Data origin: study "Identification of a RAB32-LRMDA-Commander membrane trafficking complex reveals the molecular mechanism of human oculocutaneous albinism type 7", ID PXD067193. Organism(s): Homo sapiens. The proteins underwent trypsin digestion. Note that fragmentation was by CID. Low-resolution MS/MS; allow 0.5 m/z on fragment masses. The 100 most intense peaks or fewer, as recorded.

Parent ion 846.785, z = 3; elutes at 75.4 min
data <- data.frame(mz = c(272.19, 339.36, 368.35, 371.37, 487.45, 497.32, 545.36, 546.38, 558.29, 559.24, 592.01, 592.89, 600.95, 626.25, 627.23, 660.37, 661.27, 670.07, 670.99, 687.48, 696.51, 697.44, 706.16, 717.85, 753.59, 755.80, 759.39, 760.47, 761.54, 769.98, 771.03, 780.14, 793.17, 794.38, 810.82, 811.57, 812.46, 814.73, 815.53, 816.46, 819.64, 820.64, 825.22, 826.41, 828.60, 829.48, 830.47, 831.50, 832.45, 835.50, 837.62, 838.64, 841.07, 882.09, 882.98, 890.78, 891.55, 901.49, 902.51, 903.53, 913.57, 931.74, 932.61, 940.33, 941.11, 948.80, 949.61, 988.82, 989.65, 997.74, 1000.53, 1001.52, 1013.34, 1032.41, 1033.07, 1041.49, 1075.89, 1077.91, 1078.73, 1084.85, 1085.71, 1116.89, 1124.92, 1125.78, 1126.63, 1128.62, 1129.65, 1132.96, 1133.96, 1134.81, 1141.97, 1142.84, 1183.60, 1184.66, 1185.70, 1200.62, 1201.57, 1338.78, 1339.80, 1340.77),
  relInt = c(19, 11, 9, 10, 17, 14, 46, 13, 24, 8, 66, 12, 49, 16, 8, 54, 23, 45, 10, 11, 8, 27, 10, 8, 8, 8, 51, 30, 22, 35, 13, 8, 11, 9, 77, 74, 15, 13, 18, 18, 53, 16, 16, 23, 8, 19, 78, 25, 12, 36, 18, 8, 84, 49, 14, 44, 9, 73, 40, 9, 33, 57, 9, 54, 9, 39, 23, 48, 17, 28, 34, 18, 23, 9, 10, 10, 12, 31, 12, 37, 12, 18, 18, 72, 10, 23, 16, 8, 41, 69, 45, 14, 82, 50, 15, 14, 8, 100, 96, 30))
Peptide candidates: {"QQQEEAEK[+229.1629]PLQVAAVDSSVPR": "99%"}
Modifications: a TMT 6/10/11-plex tag on K8; Elemental formula: C105[13C]4H181N30[15N]O38; Matched intensity: 55%; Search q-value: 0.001; Protein's organism: Homo sapiens; Measured neutral mass: 2537.333 Da; Residues whose order the peaks leave open: A6-K8, P9-L10, P20-R21
Matched peaks: 1338.78 [y13], 1339.80 [y13+i], 841.07 [parent-H2O^3], 1183.60 [b8-NH3], 830.47 [y8], 901.49 [y9], 660.37 [y6], 940.33 [b15^2], 819.64 [b12^2], 759.39 [y7], 1184.66 [b8-NH3+i], 600.95 [b8^2], 545.36 [y5], 670.07 [y13^2], 1141.97 [y19^2], 890.78 [b14^2], 1133.96 [b19^2], 902.51 [y9+i], 948.80 [y16^2], 1084.85 [b18^2], 769.98 [b11^2], 1000.53 [y10], 1077.91 [y18^2], 760.47 [y7+i], 997.74 [b16^2], 831.50 [y8+i], 661.27 [y6+i], 1013.34 [y17^2], 1128.62 [y11], 272.19 [y2], 1001.52 [y10+i], 1129.65 [y11+i], 626.25 [b5-NH3], 1200.62 [b8], 546.38 [y5+i], 706.16 [b10^2], 1201.57 [b8+i], 627.23 [b5-NH3+i]